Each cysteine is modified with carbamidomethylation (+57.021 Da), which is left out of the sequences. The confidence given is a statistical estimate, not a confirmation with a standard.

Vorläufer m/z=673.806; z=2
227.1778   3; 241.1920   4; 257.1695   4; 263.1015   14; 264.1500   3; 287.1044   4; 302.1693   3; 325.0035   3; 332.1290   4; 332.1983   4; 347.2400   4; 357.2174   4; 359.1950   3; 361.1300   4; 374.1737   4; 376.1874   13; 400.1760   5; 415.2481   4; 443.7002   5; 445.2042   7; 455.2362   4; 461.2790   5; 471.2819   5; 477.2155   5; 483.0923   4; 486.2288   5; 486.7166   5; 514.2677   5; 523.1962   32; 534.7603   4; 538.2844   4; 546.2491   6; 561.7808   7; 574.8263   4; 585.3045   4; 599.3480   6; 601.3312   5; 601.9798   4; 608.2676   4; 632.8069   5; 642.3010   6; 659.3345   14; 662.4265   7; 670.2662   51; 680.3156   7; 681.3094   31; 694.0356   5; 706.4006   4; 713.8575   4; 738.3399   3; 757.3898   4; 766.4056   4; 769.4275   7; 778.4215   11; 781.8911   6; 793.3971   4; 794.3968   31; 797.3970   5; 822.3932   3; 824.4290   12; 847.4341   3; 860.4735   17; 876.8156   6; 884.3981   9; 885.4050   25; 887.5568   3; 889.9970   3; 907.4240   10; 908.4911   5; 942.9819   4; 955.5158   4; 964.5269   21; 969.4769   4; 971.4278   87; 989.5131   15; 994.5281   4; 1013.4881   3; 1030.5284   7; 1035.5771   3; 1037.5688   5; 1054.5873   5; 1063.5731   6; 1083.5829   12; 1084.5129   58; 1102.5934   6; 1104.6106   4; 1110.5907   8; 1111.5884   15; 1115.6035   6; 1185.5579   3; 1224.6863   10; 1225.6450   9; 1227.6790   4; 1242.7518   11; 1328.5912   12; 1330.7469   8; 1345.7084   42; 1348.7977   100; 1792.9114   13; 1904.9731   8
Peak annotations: 263.1015 b2; 376.1874 b3; 445.2042 b4-H2O; 477.2155 y7-H2O++; 523.1962 y4; 659.3345 b5-H2O; 670.2662 y5; 884.3981 y6; 969.4769 b7-H2O; 971.4278 y7; 1084.5129 y8
Assignment: DFLSK(+86.04)FYM(+15.99)GH (confidence 90%)
PTMs: hydroxyisobutyrylation on K5 and oxidation on M8; Theoretical neutral mass: 1345.6013 Da; Bonds covered: 5 of 9; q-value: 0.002; Source protein: NADH dehydrogenase [ubiquinone] 1 alpha subcomplex subunit 6 (Ndufa6, Q9CQZ5); Position in protein: 120-129; Cleavage: one end was not made by the enzyme; Stretches of unproven order: D1-F2, Y7-H10

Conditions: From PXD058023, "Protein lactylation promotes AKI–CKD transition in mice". Source organism: Mus musculus. Recorded for this sample: material: kidney. Enzymatic digestion was performed using trypsin. The experiment used timsTOF Pro as its mass spectrometer. Peaks come from MaxQuant's processed lists, in which most multiply charged fragments are given as 1+.